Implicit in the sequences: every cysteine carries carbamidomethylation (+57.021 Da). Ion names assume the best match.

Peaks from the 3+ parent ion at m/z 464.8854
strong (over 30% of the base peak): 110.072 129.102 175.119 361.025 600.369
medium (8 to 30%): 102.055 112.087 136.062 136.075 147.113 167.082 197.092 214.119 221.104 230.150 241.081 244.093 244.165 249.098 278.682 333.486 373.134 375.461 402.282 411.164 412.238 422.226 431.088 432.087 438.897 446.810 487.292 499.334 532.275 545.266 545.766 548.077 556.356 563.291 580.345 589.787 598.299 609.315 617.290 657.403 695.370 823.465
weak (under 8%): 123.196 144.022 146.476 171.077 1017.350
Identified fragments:
- immonium E, 102.055
- y1-H2O, 129.102
- y1, 147.113
- b2-NH3, 197.092
- b2, 214.119
- y2, 244.165
- y3, 411.164
- y8-H3PO4²⁺, 412.238
- y6-H3PO4, 580.345
- y11-H3PO4²⁺, 598.299
- y7-H3PO4, 695.370
- y8-H3PO4, 823.465
Ranked matches:
* VNEEKDGPIS[Phospho]PK: 99%
Backbone bonds with an ion: 4 of 11
Precursor neutral mass: 1391.634 Da

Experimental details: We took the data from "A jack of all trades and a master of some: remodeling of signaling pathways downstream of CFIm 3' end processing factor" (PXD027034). The sample is from Homo sapiens. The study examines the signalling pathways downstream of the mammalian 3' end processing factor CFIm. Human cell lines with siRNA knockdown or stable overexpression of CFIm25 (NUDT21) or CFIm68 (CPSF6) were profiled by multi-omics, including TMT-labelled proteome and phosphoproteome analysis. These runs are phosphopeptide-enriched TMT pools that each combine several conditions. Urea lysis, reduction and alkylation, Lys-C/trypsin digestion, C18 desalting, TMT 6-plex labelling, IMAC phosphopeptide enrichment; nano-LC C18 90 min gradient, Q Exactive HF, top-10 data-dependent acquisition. Sample details: material: cultured cells (cell line). Instrument of acquisition: Q Exactive HF.